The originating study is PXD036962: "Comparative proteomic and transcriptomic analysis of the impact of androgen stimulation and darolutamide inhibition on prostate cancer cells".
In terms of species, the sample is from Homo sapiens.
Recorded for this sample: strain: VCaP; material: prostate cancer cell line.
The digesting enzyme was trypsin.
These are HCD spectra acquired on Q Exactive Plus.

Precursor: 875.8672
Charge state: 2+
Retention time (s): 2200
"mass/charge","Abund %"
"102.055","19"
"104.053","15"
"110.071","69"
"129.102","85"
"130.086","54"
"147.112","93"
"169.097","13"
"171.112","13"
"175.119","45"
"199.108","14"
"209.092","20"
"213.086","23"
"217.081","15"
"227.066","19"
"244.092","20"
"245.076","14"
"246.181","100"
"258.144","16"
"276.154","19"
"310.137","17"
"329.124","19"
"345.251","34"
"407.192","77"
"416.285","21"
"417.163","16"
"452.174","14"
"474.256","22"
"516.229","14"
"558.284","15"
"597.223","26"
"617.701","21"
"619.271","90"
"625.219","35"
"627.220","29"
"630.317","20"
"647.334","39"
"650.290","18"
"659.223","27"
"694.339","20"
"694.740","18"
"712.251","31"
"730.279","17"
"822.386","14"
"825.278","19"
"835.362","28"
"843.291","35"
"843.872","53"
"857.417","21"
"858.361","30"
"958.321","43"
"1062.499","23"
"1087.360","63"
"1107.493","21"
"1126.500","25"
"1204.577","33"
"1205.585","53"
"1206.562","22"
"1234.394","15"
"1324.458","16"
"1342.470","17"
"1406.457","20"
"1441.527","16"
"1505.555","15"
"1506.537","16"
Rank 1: [Acetyl]-SDQDHSMDEM[Oxidation]TAVVK
Match confidence: 99%
PTMs: acetylation on the N-terminus and oxidation on M10 | Elemental formula: C69H111N19O30S2 | Precursor error: +0.7 ppm | Explained intensity: 50% | Backbone bonds with an ion: 11 of 14 | Protein's organism: Homo sapiens | Order not fixed by the main ion series: S1-D2, Q3-H5
Annotated peaks: 102.055 is a1; 104.053 is imm. M; 110.071 is imm. H; 129.102 is y1-H2O; 130.086 is y1-NH3; 147.112 is y1; 171.112 is internal-AV; 217.081 is a2; 227.066 is b2-H2O; 244.092 is internal-DQ; 245.076 is b2; 246.181 is y2; 345.251 is y3; 416.285 is y4; 597.223 is a5; 617.701 is b10++; 625.219 is b5; 659.223 is b11-H2O++; 694.740 is b12-H2O++; 712.251 is b6; 825.278 is b7-H2O; 843.291 is b7; 958.321 is b8; 1087.360 is b9; 1126.500 is y10; 1234.394 is b10; 1505.555 is b13